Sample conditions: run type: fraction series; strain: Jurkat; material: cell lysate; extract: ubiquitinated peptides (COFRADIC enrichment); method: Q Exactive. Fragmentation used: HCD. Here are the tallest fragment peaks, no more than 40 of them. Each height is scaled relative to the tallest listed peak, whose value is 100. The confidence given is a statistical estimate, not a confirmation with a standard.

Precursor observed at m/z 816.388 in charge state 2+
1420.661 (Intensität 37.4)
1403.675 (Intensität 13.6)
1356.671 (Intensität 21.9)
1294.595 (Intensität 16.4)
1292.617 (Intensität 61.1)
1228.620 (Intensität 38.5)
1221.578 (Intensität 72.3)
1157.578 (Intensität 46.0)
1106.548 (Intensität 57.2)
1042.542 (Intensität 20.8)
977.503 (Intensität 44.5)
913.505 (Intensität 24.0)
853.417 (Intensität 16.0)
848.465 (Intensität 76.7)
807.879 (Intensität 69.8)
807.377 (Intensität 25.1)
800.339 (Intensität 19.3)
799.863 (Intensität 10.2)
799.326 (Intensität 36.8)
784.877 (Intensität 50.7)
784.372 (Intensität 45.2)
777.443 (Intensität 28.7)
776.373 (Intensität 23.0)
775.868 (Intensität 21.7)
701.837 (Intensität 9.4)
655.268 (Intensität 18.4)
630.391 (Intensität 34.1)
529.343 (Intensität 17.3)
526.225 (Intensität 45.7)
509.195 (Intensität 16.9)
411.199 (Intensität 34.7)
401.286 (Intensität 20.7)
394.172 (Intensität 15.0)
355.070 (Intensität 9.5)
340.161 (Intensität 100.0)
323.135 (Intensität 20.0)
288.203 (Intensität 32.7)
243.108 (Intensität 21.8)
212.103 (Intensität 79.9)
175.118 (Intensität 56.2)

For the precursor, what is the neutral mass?
1630.761 Da = 2 × (m/z − 1.00728).

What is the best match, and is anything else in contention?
{"PNQADEEAM(ox)TQIIR": "99%"}

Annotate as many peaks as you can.
340.161 (b_3), 212.103 (b_2), 848.465 (y_7), 1221.578 (y_10), 807.879 (precursor-NH3++), 1292.617 (y_11), 1106.548 (y_9), 175.118 (y_1), 1157.578 (y_10-CH4SO), 526.225 (b_5), 977.503 (y_8), 1228.620 (y_11-CH4SO), 1420.661 (y_12), 411.199 (b_4), 630.391 (y_5), 288.203 (y_2), 807.377 (precursor-H2O++), 913.505 (y_8-CH4SO), 1356.671 (y_12-CH4SO), 243.108 (internal NQ), 401.286 (y_3), 323.135 (b_3-NH3), 655.268 (b_6), 529.343 (y_4), 509.195 (b_5-NH3), 394.172 (b_4-NH3), 701.837 (y_12-H2O++)

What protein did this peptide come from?
Nuclear transcription factor Y subunit alpha (NFYA, P23511), residues 332 to 345.

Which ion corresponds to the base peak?
The peak at m/z 340.161 is the ion b_3, which here means the first 3 residues (PNQ), charge 1+.

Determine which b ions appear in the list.
b2, b3, b4, b5 and b6.